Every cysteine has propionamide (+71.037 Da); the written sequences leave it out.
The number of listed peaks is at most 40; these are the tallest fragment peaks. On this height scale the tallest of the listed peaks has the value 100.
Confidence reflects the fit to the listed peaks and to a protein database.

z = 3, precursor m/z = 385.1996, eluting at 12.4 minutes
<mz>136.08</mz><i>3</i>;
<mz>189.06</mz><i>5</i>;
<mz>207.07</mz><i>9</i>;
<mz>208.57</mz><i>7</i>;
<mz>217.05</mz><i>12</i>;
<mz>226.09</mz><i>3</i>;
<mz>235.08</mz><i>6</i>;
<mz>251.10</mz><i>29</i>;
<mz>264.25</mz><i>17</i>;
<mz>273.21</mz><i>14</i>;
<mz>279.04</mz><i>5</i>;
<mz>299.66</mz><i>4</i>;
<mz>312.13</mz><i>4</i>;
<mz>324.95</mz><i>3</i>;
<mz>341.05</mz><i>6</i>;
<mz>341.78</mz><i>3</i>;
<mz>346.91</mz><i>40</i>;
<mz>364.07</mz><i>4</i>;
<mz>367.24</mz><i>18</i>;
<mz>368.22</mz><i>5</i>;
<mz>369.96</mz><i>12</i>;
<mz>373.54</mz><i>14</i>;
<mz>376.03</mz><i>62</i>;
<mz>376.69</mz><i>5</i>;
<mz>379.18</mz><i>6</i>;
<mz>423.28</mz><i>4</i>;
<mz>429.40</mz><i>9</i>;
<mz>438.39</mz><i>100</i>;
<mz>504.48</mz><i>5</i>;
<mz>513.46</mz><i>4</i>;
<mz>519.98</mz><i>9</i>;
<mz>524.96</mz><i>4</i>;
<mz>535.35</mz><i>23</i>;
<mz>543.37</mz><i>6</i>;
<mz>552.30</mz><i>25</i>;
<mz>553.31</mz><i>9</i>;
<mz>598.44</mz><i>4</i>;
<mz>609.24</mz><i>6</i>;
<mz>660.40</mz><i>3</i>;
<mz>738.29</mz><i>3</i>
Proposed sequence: DYSKDEIRK [high, 99%]
Theoretical neutral mass: 1152.5775 Da | Matched intensity: 50% | Bond coverage: 6 of 8 | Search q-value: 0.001 | Precursor neutral mass: 1152.577 Da | Residues the ladder does not order: S3-K4, I7-R8
Marked peaks:
<mz>136.08</mz><i>3</i> "immonium Y";
<mz>189.06</mz><i>5</i> "?";
<mz>207.07</mz><i>9</i> "?";
<mz>208.57</mz><i>7</i> "?";
<mz>217.05</mz><i>12</i> "?";
<mz>226.09</mz><i>3</i> "?";
<mz>235.08</mz><i>6</i> "?";
<mz>251.10</mz><i>29</i> "a(2)+";
<mz>264.25</mz><i>17</i> "y(4)-H2O++";
<mz>273.21</mz><i>14</i> "y(4)++";
<mz>279.04</mz><i>5</i> "b(2)+";
<mz>299.66</mz><i>4</i> "?";
<mz>312.13</mz><i>4</i> "?";
<mz>324.95</mz><i>3</i> "?";
<mz>341.05</mz><i>6</i> "?";
<mz>341.78</mz><i>3</i> "?";
<mz>346.91</mz><i>40</i> "y(8)+++";
<mz>364.07</mz><i>4</i> "?";
<mz>367.24</mz><i>18</i> "?";
<mz>368.22</mz><i>5</i> "?";
<mz>369.96</mz><i>12</i> "b(6)++";
<mz>373.54</mz><i>14</i> "?";
<mz>376.03</mz><i>62</i> "?";
<mz>376.69</mz><i>5</i> "?";
<mz>379.18</mz><i>6</i> "?";
<mz>423.28</mz><i>4</i> "?";
<mz>429.40</mz><i>9</i> "y(7)-H2O++";
<mz>438.39</mz><i>100</i> "y(7)++";
<mz>504.48</mz><i>5</i> "b(8)++";
<mz>513.46</mz><i>4</i> "?";
<mz>519.98</mz><i>9</i> "y(8)++";
<mz>524.96</mz><i>4</i> "?";
<mz>535.35</mz><i>23</i> "?";
<mz>543.37</mz><i>6</i> "?";
<mz>552.30</mz><i>25</i> "?";
<mz>553.31</mz><i>9</i> "?";
<mz>598.44</mz><i>4</i> "?";
<mz>609.24</mz><i>6</i> "b(5)+";
<mz>660.40</mz><i>3</i> "y(5)+";
<mz>738.29</mz><i>3</i> "b(6)+"

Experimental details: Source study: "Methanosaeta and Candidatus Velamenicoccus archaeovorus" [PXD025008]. Sample conditions: run type: fraction series; organism: Methanosaeta and Candidatus Velamenicoccus archaeovorus (enrichment culture); material: cells; medium: methanogenic medium with limonene as carbon source; extract: 10 000 S pellet (10kS cells); fraction: gel slice 02. The protease here was trypsin. Peptides were fragmented with CID and the spectra were recorded on LTQ Orbitrap Velos. Fragments were measured at unit resolution, so match them within 0.5 m/z.